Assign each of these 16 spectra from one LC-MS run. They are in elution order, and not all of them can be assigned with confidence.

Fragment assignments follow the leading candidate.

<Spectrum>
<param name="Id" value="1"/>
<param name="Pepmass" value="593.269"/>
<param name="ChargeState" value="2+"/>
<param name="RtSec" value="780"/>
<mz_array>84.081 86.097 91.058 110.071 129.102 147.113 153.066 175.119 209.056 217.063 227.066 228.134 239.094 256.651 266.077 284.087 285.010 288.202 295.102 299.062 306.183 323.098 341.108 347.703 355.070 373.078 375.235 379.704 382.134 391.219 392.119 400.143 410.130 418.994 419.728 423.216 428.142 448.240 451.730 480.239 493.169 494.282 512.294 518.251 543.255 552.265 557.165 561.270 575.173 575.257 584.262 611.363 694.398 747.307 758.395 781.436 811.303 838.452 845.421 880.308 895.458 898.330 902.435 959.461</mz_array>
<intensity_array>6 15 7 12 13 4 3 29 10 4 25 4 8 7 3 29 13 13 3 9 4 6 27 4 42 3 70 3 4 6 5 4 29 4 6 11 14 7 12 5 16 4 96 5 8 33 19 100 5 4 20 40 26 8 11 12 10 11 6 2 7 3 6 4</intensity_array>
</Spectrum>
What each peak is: y1+ +R 175.119, y2+ +L 288.202, y3+ +S 375.235, y4+ +H 512.294, y5+ +V 611.363, y5++ 306.183, y6+ +M[Oxidation] 758.395, y6++ 379.704, y7+ +S 845.421, y7++ 423.216, y8+ +G 902.435, y8++ 451.730, y9+ +G 959.461, y9++ 480.239, b2+ +EN[Ammonia-loss] 227.066, b3+ +G 284.087, b4+ +G 341.108, b5+ +S 428.142, b6+ +M[Oxidation] 575.173, b8+ +VH 811.303, b9+ +S 898.330, y4-H2O+ 494.282, y6-CH4SO+ 694.398, y6-CH4SO++ 347.703, y7-CH4SO++ 391.219, y8-CH4SO+ 838.452, y8-CH4SO++ 419.728, y9-CH4SO++ 448.240, b2-H2O+ 209.056, b3-H2O+ 266.077, b4-H2O+ 323.098, b5-H2O+ 410.130, b6-H2O+ 557.165, b8-CH4SO+ 747.307, b9-H2O+ 880.308, a5+ 400.143, p-CH4SO++ 561.270, p-H2O++ 584.262, imm. L/I 86.097, imm. H 110.071
Candidates:
#1 EN[Ammonia-loss]GGSM[Oxidation]VHSLR: 0.75

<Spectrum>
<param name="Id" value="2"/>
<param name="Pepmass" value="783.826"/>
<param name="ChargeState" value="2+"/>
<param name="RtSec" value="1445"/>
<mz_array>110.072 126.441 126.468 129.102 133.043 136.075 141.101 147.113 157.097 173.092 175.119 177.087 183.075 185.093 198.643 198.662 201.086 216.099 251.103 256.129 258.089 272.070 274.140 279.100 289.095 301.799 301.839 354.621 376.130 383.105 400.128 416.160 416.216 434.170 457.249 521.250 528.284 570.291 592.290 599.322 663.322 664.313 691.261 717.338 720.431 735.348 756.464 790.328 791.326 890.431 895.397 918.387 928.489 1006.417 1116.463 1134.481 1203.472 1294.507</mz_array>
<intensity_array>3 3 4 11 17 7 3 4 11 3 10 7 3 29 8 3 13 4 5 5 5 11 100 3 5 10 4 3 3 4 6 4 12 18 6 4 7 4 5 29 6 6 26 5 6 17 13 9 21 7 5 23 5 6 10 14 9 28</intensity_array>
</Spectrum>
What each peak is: y2+ +SA 177.087, y3+ +P 274.140, y4+ +C[Carbamidomethyl] 434.170, b2+ +C[Carbamidomethyl]Q 289.095, b3+ +Q[Ammonia-loss] 400.128, b6+ +PGH 691.261, b7+ +V 790.328, b8+ +Q 918.387, y3-H2O+ 256.129, y4-H2O+ 416.160, b2-NH3+ 272.070, b3-NH3+ 383.105, a1+ 133.043, internal PS-CO 157.097, internal PS 185.093, internal QS 216.099, internal C[Carbamidomethyl]P 258.089, internal SQC[Carbamidomethyl] 376.130, imm. H 110.072
Candidates:
#1 C[Carbamidomethyl]QQ[Ammonia-loss]PGHVQSQC[Carbamidomethyl]PSA: 0.65
#2 C[Carbamidomethyl]Q[Ammonia-loss]QPGHVQSQC[Carbamidomethyl]PSA: 0.10

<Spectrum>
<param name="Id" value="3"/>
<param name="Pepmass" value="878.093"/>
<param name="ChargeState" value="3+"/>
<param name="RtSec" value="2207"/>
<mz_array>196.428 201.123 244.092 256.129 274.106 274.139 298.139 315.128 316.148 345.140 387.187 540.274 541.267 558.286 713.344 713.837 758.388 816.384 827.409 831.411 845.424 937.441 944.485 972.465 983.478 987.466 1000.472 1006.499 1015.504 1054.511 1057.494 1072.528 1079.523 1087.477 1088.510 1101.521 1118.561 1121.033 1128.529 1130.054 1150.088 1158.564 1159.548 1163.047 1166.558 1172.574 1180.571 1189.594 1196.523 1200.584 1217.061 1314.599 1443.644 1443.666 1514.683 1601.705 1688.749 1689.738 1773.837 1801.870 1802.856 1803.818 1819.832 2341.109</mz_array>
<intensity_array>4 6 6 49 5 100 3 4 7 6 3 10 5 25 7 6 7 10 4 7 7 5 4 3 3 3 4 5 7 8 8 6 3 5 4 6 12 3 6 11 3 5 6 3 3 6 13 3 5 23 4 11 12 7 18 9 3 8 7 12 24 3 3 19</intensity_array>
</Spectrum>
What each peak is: y3+ +PGT 274.139, y8+ 831.411, y11+ +SSI 1118.561, y12+ +A 1189.594, b2+ +IS 201.123, b3+ +D 316.148, b4+ +A 387.187, b8+ 816.384, b10+ +PS 1000.472, b11+ +T 1101.521, b12+ +V 1200.584, b14+ +NE 1443.666, b15+ +A 1514.683, b17+ +SS 1688.749, b18+ +I 1801.870, y3-H2O+ 256.129, y12-NH3+ 1172.574, y21-NH3++ 1079.523, b3-H2O+ 298.139, b14-H2O++ 713.344, b14-NH3++ 713.837, b20-NH3++ 1006.499, b22-NH3++ 1121.033, b23-H2O+ 2341.109, a10+ 972.465, internal NE 244.092, internal NEA 315.128, internal SDAA 345.140
Candidates:
#1 ISDAASDRPSTVNEASSIKVNDTPGT: 0.90
Protein: Uncharacterized protein (SMACR_05495, A0A8S8ZTU5)

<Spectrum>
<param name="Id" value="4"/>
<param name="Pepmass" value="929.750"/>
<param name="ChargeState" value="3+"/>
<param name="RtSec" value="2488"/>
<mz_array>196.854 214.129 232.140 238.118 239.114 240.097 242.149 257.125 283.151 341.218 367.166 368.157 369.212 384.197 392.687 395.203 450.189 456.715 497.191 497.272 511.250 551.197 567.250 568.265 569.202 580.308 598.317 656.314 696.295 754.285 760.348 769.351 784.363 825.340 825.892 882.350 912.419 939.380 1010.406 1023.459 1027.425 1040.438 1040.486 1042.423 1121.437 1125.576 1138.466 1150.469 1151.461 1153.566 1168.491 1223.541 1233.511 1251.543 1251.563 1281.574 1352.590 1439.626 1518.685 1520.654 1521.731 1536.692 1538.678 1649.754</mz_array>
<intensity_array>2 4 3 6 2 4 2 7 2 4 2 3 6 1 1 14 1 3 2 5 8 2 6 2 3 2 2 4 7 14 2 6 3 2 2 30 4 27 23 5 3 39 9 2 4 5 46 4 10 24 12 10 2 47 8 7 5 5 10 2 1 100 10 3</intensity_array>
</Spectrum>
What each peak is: y2+ +GR 232.140, y3+ +Y 395.203, y5+ +GD 567.250, y6+ +E 696.295, y7+ +E 825.340, y9+ +GG 939.380, y10+ +T 1040.438, y11+ +Q 1168.491, y12+ +L 1281.574, y13+ +A 1352.590, y14+ +S 1439.626, y15+ +P 1536.692, y16+ +I 1649.754, b2+ +RG 214.129, b5+ +S[Phospho]TS 569.202, b7+ +GQ 754.285, b8+ +Q 882.350, b9+ +Q 1010.406, b10+ +Q 1138.466, b11+ +I 1251.543, y11-H2O+ 1150.469, y11-NH3+ 1151.461, y15-H2O+ 1518.685, y15-NH3++ 760.348, b3-H3PO4+ 283.151, b4-H3PO4+ 384.197, b5-H2O+ 551.197, b7-H3PO4+ 656.314, b8-H3PO4+ 784.363, b8-H3PO4++ 392.687, b9-H3PO4+ 912.419, b9-H3PO4++ 456.715, b9-NH3++ 497.191, b10-H3PO4+ 1040.486, b10-NH3+ 1121.437, b11-H3PO4+ 1153.566, internal QI 242.149, internal QQ 257.125, internal IPSA 369.212, internal PSALQ 497.272, internal PSALQT 598.317
Candidates:
#1 RGS[Phospho]TSGQQQQIPSALQTGGEEGDYGR: 0.75
#2 RGSTS[Phospho]GQQQQIPSALQTGGEEGDYGR: 0.15
#3 RGST[Phospho]SGQQQQIPSALQTGGEEGDYGR: 0.10
Protein: Pyridoxamine 5'-phosphate oxidase N-terminal domain-containing protein (SMACR_01281, A0A8S8ZZQ0)

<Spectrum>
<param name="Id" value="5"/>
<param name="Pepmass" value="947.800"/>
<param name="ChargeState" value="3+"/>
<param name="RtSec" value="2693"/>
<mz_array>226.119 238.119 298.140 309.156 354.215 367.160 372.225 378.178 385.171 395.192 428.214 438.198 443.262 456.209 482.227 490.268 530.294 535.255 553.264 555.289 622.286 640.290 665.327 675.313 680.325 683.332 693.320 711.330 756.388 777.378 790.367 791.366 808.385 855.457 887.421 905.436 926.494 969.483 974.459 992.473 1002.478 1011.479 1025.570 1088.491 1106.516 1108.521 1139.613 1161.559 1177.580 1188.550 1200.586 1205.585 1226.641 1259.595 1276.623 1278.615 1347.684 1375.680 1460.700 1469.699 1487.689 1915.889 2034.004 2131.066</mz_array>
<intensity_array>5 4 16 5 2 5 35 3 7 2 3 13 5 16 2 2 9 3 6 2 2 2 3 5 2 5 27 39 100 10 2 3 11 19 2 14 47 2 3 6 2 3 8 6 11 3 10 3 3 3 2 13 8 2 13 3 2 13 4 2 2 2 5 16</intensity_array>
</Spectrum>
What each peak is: y3+ +PQK 372.225, y4+ +A 443.262, y5+ +S 530.294, y7+ +PE 756.388, y8+ +V 855.457, y9+ +A 926.494, y10+ +V 1025.570, y11+ +N 1139.613, y12+ +S 1226.641, y20+ 2034.004, y21+ +P 2131.066, b3+ +PAE 298.140, b4+ +S 385.171, b5+ +A 456.209, b6+ +P 553.264, b7+ +S 640.290, b8+ +A 711.330, b9+ +P 808.385, b10+ +P 905.436, b11+ +P 1002.478, b13+ +PT 1200.586, b16+ +TAD 1487.689, b20+ 1915.889, y3-H2O+ 354.215, b4-H2O+ 367.160, b5-H2O+ 438.198, b6-H2O+ 535.255, b7-H2O+ 622.286, b8-H2O+ 693.320, b9-H2O+ 790.367, b10-H2O+ 887.421, a5+ 428.214, a8+ 683.332, internal PQ 226.119, internal PESAP 482.227, internal PPPPT 490.268
Candidates:
#1 PAESAPSAPPPPTTADQSNVAVPESAPQK: 0.99
Protein: Uncharacterized protein (SMACR_00137, A0A8S8ZMI0)

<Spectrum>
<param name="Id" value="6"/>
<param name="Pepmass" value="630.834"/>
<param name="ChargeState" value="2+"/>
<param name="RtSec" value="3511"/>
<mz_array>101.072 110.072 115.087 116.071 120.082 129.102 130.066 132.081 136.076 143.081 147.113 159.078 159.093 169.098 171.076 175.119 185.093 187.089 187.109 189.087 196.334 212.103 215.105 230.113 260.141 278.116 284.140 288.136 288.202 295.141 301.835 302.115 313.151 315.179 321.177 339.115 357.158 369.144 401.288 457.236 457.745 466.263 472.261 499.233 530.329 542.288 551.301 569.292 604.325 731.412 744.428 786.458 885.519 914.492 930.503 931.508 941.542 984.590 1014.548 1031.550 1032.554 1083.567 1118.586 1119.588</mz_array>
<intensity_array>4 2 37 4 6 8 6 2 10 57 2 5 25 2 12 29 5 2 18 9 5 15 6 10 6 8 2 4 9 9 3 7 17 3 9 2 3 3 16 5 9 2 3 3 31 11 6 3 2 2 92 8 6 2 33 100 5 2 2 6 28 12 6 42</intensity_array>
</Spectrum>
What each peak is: y1+ +R 175.119, y2+ +I 288.202, y3+ +L 401.288, y4+ +E 530.329, y6+ +DV 744.428, y7+ +W 930.503, y8+ +T 1031.550, y9+ +S 1118.586, b2+ +AA 143.081, b3+ +S 230.113, b3-H2O+ 212.103, b4-H2O+ 313.151, b5-H2O+ 499.233, a2+ 115.087, internal AS 159.078, internal ST-H2O 171.076, internal ST 189.087, internal TW-CO 260.141, internal TW 288.136, internal WD 302.115, imm. W 159.093
Candidates:
#1 AASTWDVELIR: 0.99
Protein: Beta-glucosidase cel3A (SMACR_05638, A0A8S8ZIP8)

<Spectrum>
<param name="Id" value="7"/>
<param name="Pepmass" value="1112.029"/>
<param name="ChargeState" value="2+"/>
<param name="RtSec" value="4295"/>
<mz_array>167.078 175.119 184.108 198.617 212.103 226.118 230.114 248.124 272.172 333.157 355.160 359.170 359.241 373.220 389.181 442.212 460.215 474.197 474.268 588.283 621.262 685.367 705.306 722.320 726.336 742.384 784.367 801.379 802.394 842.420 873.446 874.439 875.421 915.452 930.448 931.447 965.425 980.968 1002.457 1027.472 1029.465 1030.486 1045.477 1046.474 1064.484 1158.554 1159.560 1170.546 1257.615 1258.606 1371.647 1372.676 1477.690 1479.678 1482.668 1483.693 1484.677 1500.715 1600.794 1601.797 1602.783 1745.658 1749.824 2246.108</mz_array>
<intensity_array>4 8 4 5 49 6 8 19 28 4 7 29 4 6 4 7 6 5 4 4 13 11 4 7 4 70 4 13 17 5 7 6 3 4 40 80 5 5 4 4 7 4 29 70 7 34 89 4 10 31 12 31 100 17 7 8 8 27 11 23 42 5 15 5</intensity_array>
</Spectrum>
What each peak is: y1+ +R 175.119, y2+ +P 272.172, y3+ +T 373.220, y4+ +T 474.268, y6+ +PN 685.367, y7+ +G 742.384, y9+ +GM 930.448, y10+ +D 1045.477, y11+ +I 1158.554, y12+ +V 1257.615, y13+ +N[Deamidated] 1372.676, y14+ +Q 1500.715, y15++ +T 801.379, b4+ 474.197, b5+ +F 621.262, b6+ +T 722.320, b9+ +QN[Deamidated]V 1064.484, y10-H2O+ 1027.472, y14-NH3+ 1483.693, y19-NH3++ 1029.465, b9-H2O+ 1046.474, b10-H2O+ 1159.560, internal PN-CO 184.108, internal PN 212.103, internal TQ 230.114, internal PNF 359.170, y9+ isotope 931.447
Candidates:
#1 FDPNFTQN[Deamidated]VIDGMGPNTTPR as its M+1 isotope: 0.75
#2 FDPNFTQ[Deamidated]NVIDGMGPNTTPR as its M+1 isotope: 0.10
#3 FDPNFTQNVIDGMGPNTTPR as its M+2 isotope: 0.05
Protein: Catechol dioxygenase (SMACR_00655, A0A8S8ZV27)

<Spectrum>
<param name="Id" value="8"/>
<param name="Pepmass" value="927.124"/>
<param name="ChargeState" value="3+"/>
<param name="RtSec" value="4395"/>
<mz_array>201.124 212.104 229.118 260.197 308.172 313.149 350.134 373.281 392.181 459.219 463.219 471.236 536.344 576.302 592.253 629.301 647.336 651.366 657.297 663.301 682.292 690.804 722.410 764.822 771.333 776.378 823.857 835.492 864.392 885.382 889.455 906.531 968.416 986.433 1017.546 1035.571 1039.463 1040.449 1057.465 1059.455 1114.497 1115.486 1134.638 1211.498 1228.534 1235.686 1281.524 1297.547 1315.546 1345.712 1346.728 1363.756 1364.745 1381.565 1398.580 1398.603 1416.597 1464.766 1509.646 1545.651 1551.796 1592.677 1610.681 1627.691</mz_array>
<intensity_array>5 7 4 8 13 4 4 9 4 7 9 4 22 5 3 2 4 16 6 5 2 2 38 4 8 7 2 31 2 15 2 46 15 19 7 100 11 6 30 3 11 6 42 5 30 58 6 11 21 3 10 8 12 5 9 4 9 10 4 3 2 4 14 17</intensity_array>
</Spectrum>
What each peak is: y2+ +IK 260.197, y3+ +L 373.281, y4+ +Y 536.344, y5+ +D 651.366, y6+ +A 722.410, y7+ +L 835.492, y8+ +A 906.531, y9+ +E 1035.571, y10+ +V 1134.638, y11+ +T 1235.686, y12+ +Q 1363.756, b3+ +VAH 308.172, b4+ +Y 471.236, b6+ +GE 657.297, b7+ +N 771.333, b8+ +N 885.382, b9+ +T 986.433, b10+ +A 1057.465, b11+ +G 1114.497, b12+ +N 1228.534, b13+ +S 1315.546, b14+ +T 1416.597, y9-H2O+ 1017.546, y12-NH3+ 1346.728, b9-H2O+ 968.416, b10-H2O+ 1039.463, b10-NH3+ 1040.449, b12-NH3+ 1211.498, b13-H2O+ 1297.547, b14-H2O+ 1398.603, b16-H2O+ 1627.691, b17-NH3++ 864.392, a6+ 629.301, internal TV 201.124, internal VE 229.118, internal YGE 350.134, internal DYL 392.181, internal LADY 463.219
Candidates:
#1 VAHYGENNTAGNSTQTVEALADYLIK: 0.99
Protein: Profilin (SMACR_00958, A0A8S8ZRR2)

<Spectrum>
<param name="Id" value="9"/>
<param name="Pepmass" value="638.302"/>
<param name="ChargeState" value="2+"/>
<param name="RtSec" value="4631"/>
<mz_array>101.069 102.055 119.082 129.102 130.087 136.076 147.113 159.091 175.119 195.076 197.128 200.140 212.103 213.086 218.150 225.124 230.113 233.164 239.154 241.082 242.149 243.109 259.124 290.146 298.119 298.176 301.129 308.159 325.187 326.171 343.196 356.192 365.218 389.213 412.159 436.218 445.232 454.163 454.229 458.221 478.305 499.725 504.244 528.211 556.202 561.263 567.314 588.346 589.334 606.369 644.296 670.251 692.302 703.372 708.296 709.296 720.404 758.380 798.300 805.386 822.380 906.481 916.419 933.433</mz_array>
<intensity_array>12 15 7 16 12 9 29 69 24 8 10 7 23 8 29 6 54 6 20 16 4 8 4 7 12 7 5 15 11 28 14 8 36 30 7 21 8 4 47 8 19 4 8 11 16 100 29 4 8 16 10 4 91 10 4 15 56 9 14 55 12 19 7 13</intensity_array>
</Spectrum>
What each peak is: y1+ +K 147.113, y2+ +A 218.150, y3+ +F 365.218, y4+ +L 478.305, y5+ +Q 606.369, y6+ +N 720.404, y7+ +W 906.481, b4+ 556.202, b5+ +N 670.251, b6+ +Q 798.300, y1-H2O+ 129.102, y1-NH3+ 130.087, y2-H2O+ 200.140, y5-NH3+ 589.334, y6-NH3+ 703.372, y7-NH3++ 445.232, b2-H2O+ 241.082, a1+ 102.055, a4+ 528.211, internal NQL 356.192, internal E[Dehydrated]WN 412.159, imm. W 159.091
Candidates:
#1 EEE[Dehydrated]WNQLFAK: 0.35
#2 EE[Dehydrated]EWNQLFAK: 0.30
#3 E[Dehydrated]EEWNQLFAK: 0.30
Protein: Transketolase (SMACR_04018, A0A8S8ZPE7)

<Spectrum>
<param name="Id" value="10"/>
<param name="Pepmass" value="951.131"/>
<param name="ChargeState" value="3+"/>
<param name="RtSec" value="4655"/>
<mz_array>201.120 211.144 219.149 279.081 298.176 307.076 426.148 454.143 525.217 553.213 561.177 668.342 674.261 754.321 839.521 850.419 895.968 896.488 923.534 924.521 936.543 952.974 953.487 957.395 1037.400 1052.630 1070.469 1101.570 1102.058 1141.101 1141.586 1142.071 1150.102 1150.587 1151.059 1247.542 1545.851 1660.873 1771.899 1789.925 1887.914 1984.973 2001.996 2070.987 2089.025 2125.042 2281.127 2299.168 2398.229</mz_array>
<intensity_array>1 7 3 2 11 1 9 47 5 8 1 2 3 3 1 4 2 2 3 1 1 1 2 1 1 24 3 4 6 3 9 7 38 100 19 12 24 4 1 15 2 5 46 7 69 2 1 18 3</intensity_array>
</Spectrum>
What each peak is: y7+ 839.521, y9+ +VN 1052.630, y13+ 1545.851, y14+ +D 1660.873, y15+ +E 1789.925, y16++ +D 952.974, y17+ +P 2001.996, y18+ +S 2089.025, y19++ +I 1101.570, y20+ +P 2299.168, y20++ 1150.102, y21+ +V 2398.229, b2+ +C[Pyro-carbamidomethyl]Y 307.076, b3+ +F 454.143, b4+ +V 553.213, y8-NH3+ 936.543, y15-H2O+ 1771.899, y16-NH3+ 1887.914, y17-NH3+ 1984.973, y20-H2O+ 2281.127, y20-NH3++ 1141.586, a2+ 279.081, a3+ 426.148, a4+ 525.217, internal PI 211.144, internal PIS 298.176
Candidates:
#1 C[Pyro-carbamidomethyl]YFVPISPDEDSKYDVNPAIINRR: 0.75

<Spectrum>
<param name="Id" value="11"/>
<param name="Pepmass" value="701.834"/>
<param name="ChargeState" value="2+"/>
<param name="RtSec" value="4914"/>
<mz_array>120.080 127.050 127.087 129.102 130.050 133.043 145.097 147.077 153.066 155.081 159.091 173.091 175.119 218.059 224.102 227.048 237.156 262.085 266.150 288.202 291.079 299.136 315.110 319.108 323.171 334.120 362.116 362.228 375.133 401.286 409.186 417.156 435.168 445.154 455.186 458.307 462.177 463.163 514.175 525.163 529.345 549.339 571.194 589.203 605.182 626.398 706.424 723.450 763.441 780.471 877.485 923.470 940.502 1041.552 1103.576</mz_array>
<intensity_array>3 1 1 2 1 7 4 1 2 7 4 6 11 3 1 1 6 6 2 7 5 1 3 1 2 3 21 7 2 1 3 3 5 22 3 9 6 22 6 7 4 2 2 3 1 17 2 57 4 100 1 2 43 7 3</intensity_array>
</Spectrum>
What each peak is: y1+ +R 175.119, y2+ +I 288.202, y3+ +L 401.286, y4+ +G 458.307, y5+ +A 529.345, y6+ +P 626.398, y7+ +P 723.450, y7++ 362.228, y8+ +G 780.471, y9+ +C[Carbamidomethyl] 940.502, y10+ +T 1041.552, b2+ +C[Pyro-carbamidomethyl]F 291.079, b3+ +A 362.116, b4+ +T 463.163, y7-NH3+ 706.424, y8-NH3+ 763.441, y9-NH3+ 923.470, b4-H2O+ 445.154, b5-H2O+ 605.182, a3+ 334.120, a4+ 435.168, internal GP-CO 127.087, internal AT-CO 145.097, internal GP 155.081, internal AT 173.091, internal C[Carbamidomethyl]G 218.059, internal TC[Carbamidomethyl] 262.085, internal PPA 266.150, internal C[Carbamidomethyl]GP 315.110, internal TC[Carbamidomethyl]G 319.108, internal GPPA 323.171, internal PPAGLI 549.339, imm. F 120.080, imm. C(cam) 133.043
Candidates:
#1 C[Pyro-carbamidomethyl]FATC[Carbamidomethyl]GPPAGLIR: 0.75

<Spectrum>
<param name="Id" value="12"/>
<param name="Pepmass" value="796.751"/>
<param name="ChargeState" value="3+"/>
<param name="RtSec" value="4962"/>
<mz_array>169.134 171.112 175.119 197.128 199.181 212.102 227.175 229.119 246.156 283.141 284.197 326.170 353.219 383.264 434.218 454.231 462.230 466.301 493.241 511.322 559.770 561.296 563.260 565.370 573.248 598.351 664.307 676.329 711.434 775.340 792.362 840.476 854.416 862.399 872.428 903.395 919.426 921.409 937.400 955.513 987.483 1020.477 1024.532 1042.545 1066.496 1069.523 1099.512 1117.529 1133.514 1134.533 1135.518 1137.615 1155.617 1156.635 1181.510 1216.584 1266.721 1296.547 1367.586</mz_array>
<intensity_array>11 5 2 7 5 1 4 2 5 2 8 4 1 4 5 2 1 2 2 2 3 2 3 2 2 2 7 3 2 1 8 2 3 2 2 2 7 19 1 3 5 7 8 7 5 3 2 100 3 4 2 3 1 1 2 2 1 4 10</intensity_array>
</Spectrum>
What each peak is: y1+ +R 175.119, y2+ +A 246.156, y4+ +GM 434.218, y5+ +E 563.260, y6+ +T 664.307, y7+ +Q 792.362, y8+ +E 921.409, y9+ +V 1020.477, y10+ +P[Oxidation] 1133.514, b2+ +AV 171.112, b3+ +L 284.197, b4+ +V 383.264, b5+ +Q 511.322, b6+ +S 598.351, b7+ +L 711.434, b8+ +E 840.476, b9+ +D 955.513, b10+ +S 1042.545, b11+ +L 1155.617, y7-NH3+ 775.340, y8-H2O+ 903.395, b10-H2O+ 1024.532, b11-H2O+ 1137.615
Candidates:
#1 AVLVQSLEDSLVP[Oxidation]VEQTEGMAR as its M+1 isotope: 0.90
Protein: Kynurenine formamidase (SMACR_06785, A0A8S8ZPL0)

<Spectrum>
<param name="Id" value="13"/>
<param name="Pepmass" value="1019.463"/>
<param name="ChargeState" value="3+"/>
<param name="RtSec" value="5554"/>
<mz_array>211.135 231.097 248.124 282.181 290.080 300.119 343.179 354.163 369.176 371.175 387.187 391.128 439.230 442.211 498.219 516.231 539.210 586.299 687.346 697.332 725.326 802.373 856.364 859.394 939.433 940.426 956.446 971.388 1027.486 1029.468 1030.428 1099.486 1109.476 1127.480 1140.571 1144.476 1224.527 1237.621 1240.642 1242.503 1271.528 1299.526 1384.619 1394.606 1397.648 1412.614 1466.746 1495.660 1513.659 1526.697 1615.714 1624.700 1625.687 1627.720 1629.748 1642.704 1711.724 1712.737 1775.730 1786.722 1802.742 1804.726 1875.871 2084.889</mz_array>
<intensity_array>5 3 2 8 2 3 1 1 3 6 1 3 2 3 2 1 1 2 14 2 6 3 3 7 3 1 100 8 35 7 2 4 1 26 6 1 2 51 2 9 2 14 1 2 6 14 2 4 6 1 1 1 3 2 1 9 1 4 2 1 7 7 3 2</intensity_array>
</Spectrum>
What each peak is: y3+ +TYR 439.230, y4+ +F 586.299, y5+ +T 687.346, y6+ +D 802.373, y7+ +G 859.394, y8+ +P 956.446, y9+ +A 1027.486, y10+ +I 1140.571, y11+ +P 1237.621, y12+ +C[Carbamidomethyl] 1397.648, y13+ +E 1526.697, b20++ 1099.486, b3-NH3+ 354.163, b6-NH3+ 725.326, b7-NH3+ 856.364, b8-NH3+ 971.388, b10-NH3+ 1127.480, b11-NH3+ 1242.503, b12-NH3+ 1299.526, b13-NH3+ 1412.614, b14-NH3+ 1513.659, b15-NH3+ 1642.704, b16-NH3+ 1802.742, internal TE 231.097, internal PIA 282.181, internal EC[Carbamidomethyl] 290.080, internal C[Carbamidomethyl]PI 371.175, internal N[Deamidated]GIT 387.187, internal TEC[Carbamidomethyl] 391.128, internal C[Carbamidomethyl]PIA 442.211
Candidates:
#1 QLESFHMDGVN[Deamidated]GITEC[Carbamidomethyl]PIAPGDTFTYR: 0.90
Protein: Multicopper oxidase (SMACR_03042, A0A8S8ZTW7)

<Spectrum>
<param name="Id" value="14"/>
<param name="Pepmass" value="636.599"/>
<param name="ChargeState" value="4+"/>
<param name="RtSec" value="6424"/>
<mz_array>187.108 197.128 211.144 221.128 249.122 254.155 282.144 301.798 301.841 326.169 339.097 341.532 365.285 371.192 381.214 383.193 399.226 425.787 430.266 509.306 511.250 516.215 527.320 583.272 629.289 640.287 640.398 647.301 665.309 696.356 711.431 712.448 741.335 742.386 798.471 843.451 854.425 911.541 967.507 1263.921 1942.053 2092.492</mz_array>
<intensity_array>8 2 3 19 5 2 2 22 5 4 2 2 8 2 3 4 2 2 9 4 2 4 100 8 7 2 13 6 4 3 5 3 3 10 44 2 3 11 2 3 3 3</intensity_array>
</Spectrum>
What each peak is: y4+ 430.266, y5+ +P 527.320, y6+ +L 640.398, y7+ +A 711.431, y8+ +S 798.471, y9+ +I 911.541, b2+ +TF 249.122, b6+ 665.309, y5-H2O+ 509.306, b6-H2O+ 647.301, a2+ 221.128, internal SV 187.108, internal PL 211.144, internal PPS 282.144, internal PLD 326.169, internal QEL 371.192, internal PPSV 381.214, internal GPLD 383.193, internal PLDQE 583.272, internal PLDQEL 696.356
Candidates:
#1 TFDSTLLTGPLDQELISALPPSVK as its M+1 isotope: 0.90
Protein: Glyoxylate reductase (SMACR_03031, A0A8S8ZVV4)

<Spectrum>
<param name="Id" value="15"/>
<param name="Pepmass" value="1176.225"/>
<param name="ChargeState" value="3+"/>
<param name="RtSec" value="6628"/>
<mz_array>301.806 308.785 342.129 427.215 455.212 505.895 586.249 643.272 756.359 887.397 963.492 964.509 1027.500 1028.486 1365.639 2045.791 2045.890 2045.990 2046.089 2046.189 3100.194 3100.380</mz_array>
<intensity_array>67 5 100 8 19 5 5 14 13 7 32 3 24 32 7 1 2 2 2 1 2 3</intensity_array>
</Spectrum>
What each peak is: y9+ 1027.500, b3+ +DPE 342.129, b4+ +I 455.212, b5+ +M 586.249, b6+ +G 643.272, b7+ +I 756.359, b8+ +M 887.397, y9-CH4SO+ 963.492, a4+ 427.215
Candidates:
#1 DPEIMGIMSDPVMQAILQQAQSDPAALSEHM[Oxidation]R as its M+1 isotope: 0.55

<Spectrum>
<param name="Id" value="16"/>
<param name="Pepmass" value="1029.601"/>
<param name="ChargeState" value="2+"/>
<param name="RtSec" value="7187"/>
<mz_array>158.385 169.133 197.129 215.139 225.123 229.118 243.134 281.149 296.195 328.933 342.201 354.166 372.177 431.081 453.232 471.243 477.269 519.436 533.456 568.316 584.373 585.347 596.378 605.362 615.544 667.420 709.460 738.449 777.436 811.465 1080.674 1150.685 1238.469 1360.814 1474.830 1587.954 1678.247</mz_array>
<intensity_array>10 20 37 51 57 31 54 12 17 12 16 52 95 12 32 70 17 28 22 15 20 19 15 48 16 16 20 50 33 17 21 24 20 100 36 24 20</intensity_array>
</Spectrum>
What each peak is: y2+ +VY 281.149, y4+ +PV 477.269, y5+ +K 605.362, y7+ +TA 777.436, y10+ +FLL 1150.685, y12+ +PL 1360.814, y14+ +IN 1587.954, b2+ +EI 243.134, b3+ +E 372.177, b4+ +V 471.243, b2-H2O+ 225.123, b3-H2O+ 354.166, b4-H2O+ 453.232, a2+ 215.139, internal PV-CO 169.133, internal PV 197.129, internal EV 229.118, internal PVV 296.195, internal IEV 342.201
Candidates:
#1 EIEVINPLFLLTAKPVVY: 0.99
Protein: Obg-like ATPase 1 (SMACR_04940, A0A8S8ZFH1)

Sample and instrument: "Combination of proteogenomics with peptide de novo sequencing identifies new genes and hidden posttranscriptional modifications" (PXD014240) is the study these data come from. Sampled organism(s): Sordaria macrospora. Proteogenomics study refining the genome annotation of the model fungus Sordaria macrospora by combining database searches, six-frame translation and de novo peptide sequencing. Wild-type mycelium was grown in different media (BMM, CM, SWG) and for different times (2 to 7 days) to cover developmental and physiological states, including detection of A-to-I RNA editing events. The protease used was trypsin.